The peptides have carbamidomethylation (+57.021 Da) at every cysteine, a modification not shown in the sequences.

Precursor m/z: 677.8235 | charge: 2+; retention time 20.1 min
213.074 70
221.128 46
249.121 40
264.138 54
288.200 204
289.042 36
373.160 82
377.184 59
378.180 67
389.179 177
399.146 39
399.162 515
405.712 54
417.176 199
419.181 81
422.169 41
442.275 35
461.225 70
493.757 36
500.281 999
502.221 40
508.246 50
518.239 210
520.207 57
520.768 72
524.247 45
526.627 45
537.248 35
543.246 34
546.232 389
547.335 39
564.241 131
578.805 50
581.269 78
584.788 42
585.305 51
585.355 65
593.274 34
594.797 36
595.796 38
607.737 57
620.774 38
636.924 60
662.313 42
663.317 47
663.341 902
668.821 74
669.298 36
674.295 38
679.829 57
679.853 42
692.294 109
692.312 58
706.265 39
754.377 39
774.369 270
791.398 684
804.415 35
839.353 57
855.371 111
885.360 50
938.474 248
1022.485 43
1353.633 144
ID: (pyro)-EGFTFQYPDIR
Reliability: 0.70
Peak identities: y2 (288.200) | y4 (500.281) | y5 (663.341) | y6 (791.398) | y7 (938.474) | b4 (417.176) | b5 (564.241) | b6 (692.312) | b7 (855.371) | y6-NH3 (774.369) | y7-NH3++ (461.225) | y8-NH3 (1022.485) | y9-H2O++ (584.788) | b4-H2O (399.162) | b5-H2O (546.232) | b6-H2O (674.295) | a4 (389.179) | parent-H2O++ (668.821) | int FT-CO (221.128) | int FT (249.121) | int TFQ (377.184) | int FTFQ (524.247)

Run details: The sample was taken from Akkermansia muciniphila ATCC BAA-835. Sample details: strain: ATCC BAA-835; treatment: monoculture; medium: BHI base medium; material: cell pellet; time: 24 h. The digest was prepared with trypsin. Source instrument: timsTOF Pro.